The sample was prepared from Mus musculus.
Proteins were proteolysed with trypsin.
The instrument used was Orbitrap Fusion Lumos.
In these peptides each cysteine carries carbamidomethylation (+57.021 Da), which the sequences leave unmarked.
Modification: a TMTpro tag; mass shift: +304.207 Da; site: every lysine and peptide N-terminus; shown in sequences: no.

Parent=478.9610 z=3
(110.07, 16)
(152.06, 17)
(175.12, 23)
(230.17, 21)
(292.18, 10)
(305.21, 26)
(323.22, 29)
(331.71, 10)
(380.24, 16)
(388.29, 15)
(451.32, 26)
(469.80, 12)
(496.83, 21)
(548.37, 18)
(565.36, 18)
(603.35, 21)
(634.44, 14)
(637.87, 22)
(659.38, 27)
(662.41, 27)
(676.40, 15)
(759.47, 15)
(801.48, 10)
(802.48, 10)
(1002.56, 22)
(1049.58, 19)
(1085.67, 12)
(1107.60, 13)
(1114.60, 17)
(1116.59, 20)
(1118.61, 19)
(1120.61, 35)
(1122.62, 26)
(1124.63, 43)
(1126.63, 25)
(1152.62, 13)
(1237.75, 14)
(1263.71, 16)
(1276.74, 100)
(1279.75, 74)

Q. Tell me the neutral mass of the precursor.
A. Result 1433.861 Da; calc: (m/z − 1.00728) × 3.

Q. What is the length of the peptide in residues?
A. Peptide length = 8 residues.

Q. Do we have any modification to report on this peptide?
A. No, none to report.

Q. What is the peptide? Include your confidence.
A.
1. RTNPPGGK - 0.99

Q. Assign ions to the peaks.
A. y_1 = 451.32, y_3 = 565.36, y_4 = 662.41, y_4^2 = 331.71, y_5 = 759.47, y_5^2 = 380.24, b_3 = 676.40, b_3-17 = 659.38, whole tag = 305.21

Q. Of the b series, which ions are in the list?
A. b3.

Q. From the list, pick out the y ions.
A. y1, y3, y4 and y5.

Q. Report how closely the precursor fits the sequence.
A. Calculated m/z: 478.9606; error: +0.8 ppm.

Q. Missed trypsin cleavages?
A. The enzyme failed to cut after R1, giving a count of 1.